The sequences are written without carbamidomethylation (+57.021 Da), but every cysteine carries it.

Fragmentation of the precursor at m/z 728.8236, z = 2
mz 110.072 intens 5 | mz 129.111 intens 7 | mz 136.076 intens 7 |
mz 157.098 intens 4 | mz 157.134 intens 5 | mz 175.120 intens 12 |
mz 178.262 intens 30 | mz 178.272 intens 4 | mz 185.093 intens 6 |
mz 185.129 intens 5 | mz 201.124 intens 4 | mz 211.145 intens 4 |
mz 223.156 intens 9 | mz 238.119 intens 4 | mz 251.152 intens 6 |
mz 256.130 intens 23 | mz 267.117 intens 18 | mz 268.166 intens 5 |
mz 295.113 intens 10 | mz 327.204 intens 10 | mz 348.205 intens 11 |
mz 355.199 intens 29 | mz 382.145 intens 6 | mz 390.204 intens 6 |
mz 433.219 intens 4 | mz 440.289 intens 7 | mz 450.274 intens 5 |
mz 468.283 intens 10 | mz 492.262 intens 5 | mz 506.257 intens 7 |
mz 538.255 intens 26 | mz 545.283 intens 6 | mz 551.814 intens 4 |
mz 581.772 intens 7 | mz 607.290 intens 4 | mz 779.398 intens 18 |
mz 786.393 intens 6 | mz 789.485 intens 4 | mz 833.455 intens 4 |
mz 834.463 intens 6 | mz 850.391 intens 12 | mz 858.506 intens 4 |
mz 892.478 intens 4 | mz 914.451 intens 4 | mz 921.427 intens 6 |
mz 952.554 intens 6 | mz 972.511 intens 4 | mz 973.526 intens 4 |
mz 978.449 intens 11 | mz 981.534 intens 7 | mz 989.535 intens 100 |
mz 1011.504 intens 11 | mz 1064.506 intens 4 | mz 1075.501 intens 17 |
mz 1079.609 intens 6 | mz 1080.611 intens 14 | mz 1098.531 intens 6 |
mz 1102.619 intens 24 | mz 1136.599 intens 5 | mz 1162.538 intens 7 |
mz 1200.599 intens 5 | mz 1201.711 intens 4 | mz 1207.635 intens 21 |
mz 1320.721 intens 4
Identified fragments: 175.120: y1+ +R | 492.262: y4+ +GIM[Oxidation] | 607.290: y5+ +D | 850.391: y7+ +GW | 921.427: y8+ +A | 978.449: y9+ +G | 1075.501: y10+ +P | 538.255: y10++ | 1162.538: y11+ +S | 581.772: y11++ | 295.113: b2+ +MY | 382.145: b3+ +S | 786.393: y7-CH4SO+ | 914.451: y9-CH4SO+ | 1011.504: y10-CH4SO+ | 506.257: y10-CH4SO++ | 1098.531: y11-CH4SO+ | 267.117: a2+ | 136.076: immonium Y
Top candidate: MYSPGAGWDGIM[Oxidation]R
Est. probability: 0.99
Monoisotopic mass: 1455.6275 Da
Error: +3.5 ppm
Intensity explained: 29%
Bonds covered: 8 of 12
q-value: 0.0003
Source protein: Cytochrome p450 monooxygenase protein (RHE_PD00252, Q8KLD9)
Location: 279-291
Neutral mass: 1455.633 Da
Order taken from the database: M1-Y2, G7-W8, G10-M12

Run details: Species: Rhizobium etli CFN 42. Sample conditions: strain: CFN42; material: bacteroids from root nodules; setting: symbiosis with Phaseolus vulgaris; time: 18 days post-inoculation. Digestion protease: trypsin. Spectra were recorded on LTQ using HCD fragmentation.